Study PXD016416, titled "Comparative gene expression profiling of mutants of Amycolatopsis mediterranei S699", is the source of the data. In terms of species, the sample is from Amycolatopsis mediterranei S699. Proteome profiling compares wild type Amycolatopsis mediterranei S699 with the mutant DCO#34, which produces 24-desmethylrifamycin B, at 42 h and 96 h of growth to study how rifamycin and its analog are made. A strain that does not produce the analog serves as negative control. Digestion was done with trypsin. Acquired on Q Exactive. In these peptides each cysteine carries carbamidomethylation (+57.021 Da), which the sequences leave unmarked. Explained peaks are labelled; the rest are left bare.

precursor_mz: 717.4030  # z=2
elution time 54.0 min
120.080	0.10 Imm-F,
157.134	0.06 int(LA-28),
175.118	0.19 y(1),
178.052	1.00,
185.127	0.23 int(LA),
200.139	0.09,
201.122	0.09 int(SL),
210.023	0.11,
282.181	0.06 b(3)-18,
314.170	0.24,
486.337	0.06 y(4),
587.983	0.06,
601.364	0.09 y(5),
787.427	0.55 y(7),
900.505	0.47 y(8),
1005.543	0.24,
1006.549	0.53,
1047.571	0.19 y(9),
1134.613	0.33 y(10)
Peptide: VSLSFLADDLVVR (confidence 99%)
Chemical formula: C65H108N16O20
Theoretical neutral mass: 1432.7926 Da
Precursor error: -0.8 ppm
Explained intensity: 52%
Backbone bonds with an ion: 7 of 12
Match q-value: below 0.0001
From protein: Adenosine kinase (RAM_11155, A0A9R0U7K0)
Location: 29-41
Organism: Amycolatopsis mediterranei
Neutral mass: 1432.791 Da
Residues whose order the peaks leave open: V1-L3, A7-D8, L10-V12